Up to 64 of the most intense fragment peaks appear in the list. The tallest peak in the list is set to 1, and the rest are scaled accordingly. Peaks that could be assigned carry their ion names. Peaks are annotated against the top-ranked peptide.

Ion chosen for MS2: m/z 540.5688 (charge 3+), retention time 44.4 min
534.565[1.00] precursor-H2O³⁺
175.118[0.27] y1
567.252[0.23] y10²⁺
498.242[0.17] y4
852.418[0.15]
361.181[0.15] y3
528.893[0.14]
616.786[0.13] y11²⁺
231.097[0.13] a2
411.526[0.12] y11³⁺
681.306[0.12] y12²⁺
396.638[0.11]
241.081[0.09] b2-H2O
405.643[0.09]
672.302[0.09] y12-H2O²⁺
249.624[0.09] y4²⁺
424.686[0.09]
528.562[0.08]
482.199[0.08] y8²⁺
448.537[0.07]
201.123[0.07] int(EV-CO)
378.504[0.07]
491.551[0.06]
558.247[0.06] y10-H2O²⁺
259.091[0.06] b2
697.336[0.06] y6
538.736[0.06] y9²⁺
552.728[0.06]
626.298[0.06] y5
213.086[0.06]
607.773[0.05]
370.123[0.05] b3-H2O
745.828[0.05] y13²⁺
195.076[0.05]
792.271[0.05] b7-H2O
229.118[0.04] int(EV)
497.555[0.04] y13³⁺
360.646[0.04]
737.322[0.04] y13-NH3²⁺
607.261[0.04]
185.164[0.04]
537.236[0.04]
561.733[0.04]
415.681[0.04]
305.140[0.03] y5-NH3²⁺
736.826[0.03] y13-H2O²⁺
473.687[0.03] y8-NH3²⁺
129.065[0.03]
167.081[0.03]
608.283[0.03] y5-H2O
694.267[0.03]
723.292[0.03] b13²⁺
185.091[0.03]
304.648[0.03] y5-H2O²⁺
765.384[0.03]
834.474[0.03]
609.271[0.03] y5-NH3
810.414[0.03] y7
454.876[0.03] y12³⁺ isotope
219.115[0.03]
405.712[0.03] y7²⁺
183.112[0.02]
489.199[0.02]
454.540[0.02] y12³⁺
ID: EEEVGLDLAQHGER with a calcium ion in place of two protons (+37.947 Da); the site is not settled
Probability: 0.90
Protein's organism: Nitrososphaera viennensis

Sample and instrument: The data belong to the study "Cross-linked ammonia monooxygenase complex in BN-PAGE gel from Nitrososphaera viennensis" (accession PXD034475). The origin of the sample is Nitrososphaera viennensis EN76. Sample conditions: strain: EN76; material: membrane protein complex (ammonia monooxygenase band); treatment: DSSO cross-linking; medium: freshwater medium with ammonium chloride and pyruvate, continuous culture; extract: DDM membrane extract, BN-PAGE band 7. The peptides result from digestion with trypsin. Fragmentation was carried out by HCD, with Q Exactive HF as the instrument.